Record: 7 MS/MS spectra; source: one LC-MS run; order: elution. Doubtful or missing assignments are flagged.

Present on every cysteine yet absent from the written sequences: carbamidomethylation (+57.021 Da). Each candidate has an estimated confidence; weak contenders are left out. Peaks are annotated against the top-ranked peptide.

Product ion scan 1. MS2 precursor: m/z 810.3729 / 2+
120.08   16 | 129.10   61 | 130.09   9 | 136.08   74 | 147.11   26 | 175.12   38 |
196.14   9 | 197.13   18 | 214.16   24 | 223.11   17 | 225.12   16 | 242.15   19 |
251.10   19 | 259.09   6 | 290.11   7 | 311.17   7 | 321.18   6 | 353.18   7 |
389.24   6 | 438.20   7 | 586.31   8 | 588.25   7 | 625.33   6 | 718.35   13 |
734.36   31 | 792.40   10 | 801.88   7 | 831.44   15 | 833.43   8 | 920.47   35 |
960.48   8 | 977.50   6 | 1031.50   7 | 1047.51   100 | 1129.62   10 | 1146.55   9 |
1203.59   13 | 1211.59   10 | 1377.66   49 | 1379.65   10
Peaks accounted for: 147.11 is y1 | 389.24 is y3 | 734.36 is y6 | 833.43 is y7 | 920.47 is y8 | 1211.59 is y11 | 251.10 is b2 | 129.10 is y1-H2O | 130.09 is y1-NH3 | 1031.50 is y10-NH3 | 290.11 is b3-H2O | 223.11 is a2 | 136.08 is imm Y
Interpretation: YSGTYGASVSEEELK (firm)
Chemical formula: C70H106N16O28
Precursor neutral mass: 1618.731 Da
Apparently also in the isolation window: QLSSGVSEIQQTADR, 2+, precursor 809.90. Ions: 175.12 is y1 | 242.15 is b2 | 718.35 is y6 | 831.44 is y7 | 960.48 is y8 | 1047.51 is y9 | 1203.59 is y11 | 1377.66 is y13

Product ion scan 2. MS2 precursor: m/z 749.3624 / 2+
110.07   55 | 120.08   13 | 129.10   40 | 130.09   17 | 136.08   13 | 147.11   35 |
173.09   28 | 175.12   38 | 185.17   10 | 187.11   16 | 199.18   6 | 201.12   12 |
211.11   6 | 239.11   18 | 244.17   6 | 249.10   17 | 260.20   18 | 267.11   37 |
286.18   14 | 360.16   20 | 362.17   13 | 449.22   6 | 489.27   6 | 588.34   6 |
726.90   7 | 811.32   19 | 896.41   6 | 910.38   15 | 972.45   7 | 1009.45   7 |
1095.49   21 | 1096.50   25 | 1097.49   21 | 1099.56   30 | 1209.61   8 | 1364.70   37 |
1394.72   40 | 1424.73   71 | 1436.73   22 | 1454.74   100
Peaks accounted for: 147.11 is y1 | 260.20 is y2 | 489.27 is y4 | 588.34 is y5 | 267.11 is b2 | 811.32 is b7 | 910.38 is b8 | 1009.45 is b9 | 129.10 is y1-H2O | 130.09 is y1-NH3 | 249.10 is b2-H2O | 239.11 is a2 | 110.07 is imm H
Interpretation: HESQVDDVVNDLK (firm)
Chemical formula: C62H100N18O25
Precursor neutral mass: 1496.710 Da

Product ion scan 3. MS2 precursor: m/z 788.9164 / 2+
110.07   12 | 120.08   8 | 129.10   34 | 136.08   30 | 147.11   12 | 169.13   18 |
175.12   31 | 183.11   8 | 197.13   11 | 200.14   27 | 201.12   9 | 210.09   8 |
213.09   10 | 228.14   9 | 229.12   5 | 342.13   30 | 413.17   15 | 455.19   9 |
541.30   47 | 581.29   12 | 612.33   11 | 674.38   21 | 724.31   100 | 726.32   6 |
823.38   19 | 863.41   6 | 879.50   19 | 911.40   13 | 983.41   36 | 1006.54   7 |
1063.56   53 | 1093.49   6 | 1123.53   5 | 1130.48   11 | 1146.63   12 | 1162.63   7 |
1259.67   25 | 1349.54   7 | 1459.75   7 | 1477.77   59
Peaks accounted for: 147.11 is y1 | 541.30 is y5 | 612.33 is y6 | 879.50 is y9 | 129.10 is y1-H2O | 342.13 is b3-H2O | 413.17 is b4-H2O
Interpretation: (ac)-SETAPVAPAVAPPAEK (good)
Chemical formula: C70H113N17O24
Precursor neutral mass: 1575.818 Da

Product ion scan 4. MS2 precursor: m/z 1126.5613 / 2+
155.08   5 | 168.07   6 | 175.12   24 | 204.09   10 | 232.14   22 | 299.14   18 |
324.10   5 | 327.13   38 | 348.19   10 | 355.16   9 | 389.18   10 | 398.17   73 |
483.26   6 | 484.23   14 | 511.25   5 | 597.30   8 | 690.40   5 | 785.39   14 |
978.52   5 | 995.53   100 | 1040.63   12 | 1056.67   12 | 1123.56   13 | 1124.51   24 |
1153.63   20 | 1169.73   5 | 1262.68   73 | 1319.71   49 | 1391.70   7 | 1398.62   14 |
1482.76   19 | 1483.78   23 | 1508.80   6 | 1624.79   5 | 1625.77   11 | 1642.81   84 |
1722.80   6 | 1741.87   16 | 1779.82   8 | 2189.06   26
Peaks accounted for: 175.12 is y1 | 232.14 is y2 | 484.23 is y4 | 597.30 is y5 | 785.39 is y7 | 995.53 is y9 | 1262.68 is y12 | 1319.71 is y13 | 1482.76 is y14 | 1642.81 is y15 | 1741.87 is y16 | 327.13 is b2 | 398.17 is b3 | 511.25 is b4 | 1624.79 is y15-H2O | 1625.77 is y15-NH3 | 299.14 is a2 | 483.26 is a4 | 155.08 is int(GP) | 324.10 is int(CY) | 348.19 is int(YAL)
Interpretation: YYALVCYGPGLPISTLHDGR (firm)
Chemical formula: C103H154N26O29S
Precursor neutral mass: 2251.108 Da

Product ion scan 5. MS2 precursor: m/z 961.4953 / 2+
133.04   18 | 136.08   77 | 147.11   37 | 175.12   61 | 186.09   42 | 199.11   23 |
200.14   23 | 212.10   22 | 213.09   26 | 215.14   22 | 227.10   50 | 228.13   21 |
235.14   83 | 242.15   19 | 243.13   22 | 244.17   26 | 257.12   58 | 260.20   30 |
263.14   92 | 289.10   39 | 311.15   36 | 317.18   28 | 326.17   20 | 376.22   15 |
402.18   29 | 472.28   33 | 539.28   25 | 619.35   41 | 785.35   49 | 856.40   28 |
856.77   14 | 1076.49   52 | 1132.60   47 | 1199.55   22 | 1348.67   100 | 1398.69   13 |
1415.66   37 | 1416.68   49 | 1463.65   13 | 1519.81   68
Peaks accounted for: 147.11 is y1 | 1132.60 is y10 | 289.10 is b2 | 402.18 is b3 | 133.04 is a1 | 136.08 is imm Y
Interpretation: CQLFIQPAGILENQYK (fair); or AKQPNAQSYGVTSSTARR (speculative)
More than one peptide fits the precursor and some of the fragments.
Precursor neutral mass: 1920.976 Da

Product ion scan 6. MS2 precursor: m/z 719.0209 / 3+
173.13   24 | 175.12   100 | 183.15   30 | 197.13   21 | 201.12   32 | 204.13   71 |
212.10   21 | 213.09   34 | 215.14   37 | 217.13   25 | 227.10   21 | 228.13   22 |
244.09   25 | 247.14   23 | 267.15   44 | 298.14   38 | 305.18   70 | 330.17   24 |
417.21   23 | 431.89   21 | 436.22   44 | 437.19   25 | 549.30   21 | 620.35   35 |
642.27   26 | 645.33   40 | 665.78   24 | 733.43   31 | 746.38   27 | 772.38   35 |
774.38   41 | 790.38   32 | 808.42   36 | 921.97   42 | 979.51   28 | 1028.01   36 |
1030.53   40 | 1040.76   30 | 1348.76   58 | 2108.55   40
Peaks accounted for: 204.13 is y2 | 305.18 is y3 | 436.22 is y4 | 549.30 is y5 | 620.35 is y6 | 733.43 is y7 | 790.38 is b7 | 298.14 is b3-NH3 | 772.38 is b7-H2O
Interpretation: KADCTITMADSDLLALMTGK (good)
Chemical formula: C89H155N23O32S3
From protein: Sterol carrier protein 2 (SCP2, A0AC11D1M2)
Species: Ovis aries
Precursor neutral mass: 2154.041 Da

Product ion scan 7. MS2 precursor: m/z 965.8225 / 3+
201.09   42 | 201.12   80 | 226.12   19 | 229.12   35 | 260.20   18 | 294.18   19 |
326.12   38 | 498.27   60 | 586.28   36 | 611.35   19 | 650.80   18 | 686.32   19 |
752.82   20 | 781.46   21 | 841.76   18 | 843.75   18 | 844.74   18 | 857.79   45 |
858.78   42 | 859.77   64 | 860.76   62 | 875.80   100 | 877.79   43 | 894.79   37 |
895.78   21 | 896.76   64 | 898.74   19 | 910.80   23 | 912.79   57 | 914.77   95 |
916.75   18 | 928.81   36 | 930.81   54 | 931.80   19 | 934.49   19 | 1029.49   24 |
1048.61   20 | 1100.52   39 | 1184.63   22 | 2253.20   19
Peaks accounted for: 294.18 is y2 | 498.27 is y4 | 611.35 is y5 | 781.46 is y7 | 586.28 is b7 | 1029.49 is b12 | 1100.52 is b13
Interpretation: TGPAASTLSDGAAAEALVESSEVAVIGFFK (tentative)
Precursor neutral mass: 2894.446 Da

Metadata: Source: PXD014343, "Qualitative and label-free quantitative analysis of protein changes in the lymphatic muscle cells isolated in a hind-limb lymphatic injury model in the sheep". Sample from Ovis aries. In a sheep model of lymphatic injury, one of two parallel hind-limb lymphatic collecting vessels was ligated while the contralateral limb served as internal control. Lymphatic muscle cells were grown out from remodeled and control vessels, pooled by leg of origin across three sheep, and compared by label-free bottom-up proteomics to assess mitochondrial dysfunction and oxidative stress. Primary lymphatic muscle cells (passages 5-7) lysed in 8 M urea/2% SDS/ammonium bicarbonate, sonicated, reduced, alkylated, trypsin digested; label-free LC-MS/MS on Q Exactive Plus (spectral counting and MS1 area). Sample details: material: primary lymphatic muscle cells (cultured); medium: DMEM high glucose with 10% fetal bovine serum; pooling: cells pooled from three sheep by leg of origin. Protein digestion was performed with trypsin.